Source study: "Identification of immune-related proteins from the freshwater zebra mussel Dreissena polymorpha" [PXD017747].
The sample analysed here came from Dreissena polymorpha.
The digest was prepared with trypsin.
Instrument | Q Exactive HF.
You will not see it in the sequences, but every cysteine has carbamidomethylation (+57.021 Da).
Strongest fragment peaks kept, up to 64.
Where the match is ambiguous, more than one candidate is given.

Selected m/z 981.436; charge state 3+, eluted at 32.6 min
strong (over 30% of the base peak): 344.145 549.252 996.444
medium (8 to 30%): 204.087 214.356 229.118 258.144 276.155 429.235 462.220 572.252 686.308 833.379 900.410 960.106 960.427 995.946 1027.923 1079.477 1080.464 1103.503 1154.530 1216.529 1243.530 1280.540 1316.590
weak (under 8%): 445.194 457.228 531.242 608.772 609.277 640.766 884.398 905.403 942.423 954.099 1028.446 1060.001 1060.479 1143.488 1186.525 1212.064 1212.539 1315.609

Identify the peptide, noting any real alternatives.
LDDLDTSKGECSGGKVHM(+15.99)YFHSGEEK
P(correct): 99%

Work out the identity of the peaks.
{"b2": 229.118, "y2-H2O": 258.144, "y2": 276.155, "b3": 344.145, "a4": 429.235, "y4-NH3": 445.194, "b4": 457.228, "y4": 462.220, "y5-H2O": 531.242, "y5": 549.252, "b5": 572.252, "b11-H2O^2": 608.772, "b11-H2O^2 isotope": 609.277, "y10^2": 640.766, "y6": 686.308, "y7": 833.379, "b17^2": 900.410, "y24^3": 905.403, "precursor-CH4SO^3": 960.106, "y8": 996.444, "y18^2": 1027.923, "y9-CH4SO": 1079.477, "y9": 1143.488, "b11-H2O": 1216.529, "y22^2": 1243.530, "y10": 1280.540, "y11-CH4SO": 1315.609}